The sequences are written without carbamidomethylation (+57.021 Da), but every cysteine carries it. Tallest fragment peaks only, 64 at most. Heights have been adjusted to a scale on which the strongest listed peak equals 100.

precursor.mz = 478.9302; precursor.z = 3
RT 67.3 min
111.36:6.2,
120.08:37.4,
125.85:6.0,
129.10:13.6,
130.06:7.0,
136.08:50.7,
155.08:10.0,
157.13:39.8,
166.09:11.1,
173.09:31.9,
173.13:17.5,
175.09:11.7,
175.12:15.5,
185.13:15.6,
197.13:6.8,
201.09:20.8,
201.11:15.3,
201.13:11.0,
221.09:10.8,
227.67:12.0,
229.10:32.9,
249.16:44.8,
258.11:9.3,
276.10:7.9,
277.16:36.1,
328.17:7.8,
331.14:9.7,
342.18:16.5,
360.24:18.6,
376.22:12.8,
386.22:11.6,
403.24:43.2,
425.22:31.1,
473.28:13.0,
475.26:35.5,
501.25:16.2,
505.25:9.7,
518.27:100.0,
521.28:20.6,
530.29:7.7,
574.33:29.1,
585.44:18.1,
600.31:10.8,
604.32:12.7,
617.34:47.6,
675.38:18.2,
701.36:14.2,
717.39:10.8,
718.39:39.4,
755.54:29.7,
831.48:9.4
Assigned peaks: immonium Y = 136.08, internal TV-CO = 173.13, y1 = 175.12, internal VP = 197.13, internal PM-CO = 201.11, internal TV = 201.13, internal PM = 229.10, a2 = 249.16, b2 = 277.16, internal VPM = 328.17, internal PML = 342.18, b3 = 376.22, y3-NH3 = 386.22, y3 = 403.24, b4 = 473.28, y4-NH3 = 501.25, y4 = 518.27, y9-H2O^2+ = 521.28, y9^2+ = 530.29, y5-NH3 = 600.31, b5 = 604.32, y5 = 617.34, y6-NH3 = 701.36, b6 = 717.39, y6 = 718.39, y7 = 831.48
Call: YIVPMLTVDGK[+43.0058]R - strong, 90%
Modifications: carbamylation on K11
Monoisotopic mass: 1433.7701 Da
Error: -0.9 ppm
Intensity explained: 58%
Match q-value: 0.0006
Taxon: Homo sapiens
Observed mass: 1433.769 Da

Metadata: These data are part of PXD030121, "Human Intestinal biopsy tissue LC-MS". Sampled organism(s): Homo sapiens. The sample: material: colon biopsy tissue; clinical group: severe ulcerative colitis; treatment: none (no infliximab history). Digest: trypsin. Fragmentation: HCD; instrument: Orbitrap Exploris 480.